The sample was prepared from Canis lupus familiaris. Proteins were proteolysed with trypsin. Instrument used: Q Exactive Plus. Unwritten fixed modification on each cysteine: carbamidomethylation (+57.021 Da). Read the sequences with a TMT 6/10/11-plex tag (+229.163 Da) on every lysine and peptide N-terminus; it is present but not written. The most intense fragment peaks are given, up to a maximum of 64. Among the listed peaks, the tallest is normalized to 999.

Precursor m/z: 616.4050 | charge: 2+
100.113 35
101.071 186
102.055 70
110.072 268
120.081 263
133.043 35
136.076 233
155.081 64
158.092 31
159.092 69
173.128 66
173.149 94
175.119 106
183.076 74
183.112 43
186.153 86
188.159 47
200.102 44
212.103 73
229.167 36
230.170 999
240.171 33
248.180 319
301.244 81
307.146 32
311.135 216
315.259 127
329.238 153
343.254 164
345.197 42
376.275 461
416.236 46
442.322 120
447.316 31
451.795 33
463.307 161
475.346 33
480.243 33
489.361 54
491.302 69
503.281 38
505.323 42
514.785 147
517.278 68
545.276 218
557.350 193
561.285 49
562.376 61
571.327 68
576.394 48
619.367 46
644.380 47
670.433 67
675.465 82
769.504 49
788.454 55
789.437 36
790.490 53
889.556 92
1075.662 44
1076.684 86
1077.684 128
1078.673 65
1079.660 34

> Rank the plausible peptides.
1. IVDLVSK - confident, 99%

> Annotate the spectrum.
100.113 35 unassigned
101.071 186 unassigned
102.055 70 unassigned
110.072 268 unassigned
120.081 263 unassigned
133.043 35 unassigned
136.076 233 unassigned
155.081 64 unassigned
158.092 31 unassigned
159.092 69 unassigned
173.128 66 unassigned
173.149 94 unassigned
175.119 106 unassigned
183.076 74 unassigned
183.112 43 unassigned
186.153 86 unassigned
188.159 47 unassigned
200.102 44 unassigned
212.103 73 unassigned
229.167 36 unassigned
230.170 999 cleaved tag
240.171 33 unassigned
248.180 319 unassigned
301.244 81 unassigned
307.146 32 unassigned
311.135 216 unassigned
315.259 127 a1
329.238 153 unassigned
343.254 164 b1
345.197 42 unassigned
376.275 461 y1
416.236 46 unassigned
442.322 120 b2
447.316 31 unassigned
451.795 33 unassigned
463.307 161 y2
475.346 33 unassigned
480.243 33 unassigned
489.361 54 unassigned
491.302 69 unassigned
503.281 38 unassigned
505.323 42 unassigned
514.785 147 unassigned
517.278 68 unassigned
545.276 218 unassigned
557.350 193 b3
561.285 49 unassigned
562.376 61 y3
571.327 68 unassigned
576.394 48 unassigned
619.367 46 unassigned
644.380 47 unassigned
670.433 67 b4
675.465 82 y4
769.504 49 b5
788.454 55 unassigned
789.437 36 unassigned
790.490 53 y5
889.556 92 y6
1075.662 44 unassigned
1076.684 86 unassigned
1077.684 128 unassigned
1078.673 65 unassigned
1079.660 34 unassigned

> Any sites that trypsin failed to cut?
Count: 0.

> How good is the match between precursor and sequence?
The theoretical value, m/z 616.4049, yields a relative error of +0.1 ppm.

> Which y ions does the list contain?
y1, y2, y3, y4, y5 and y6.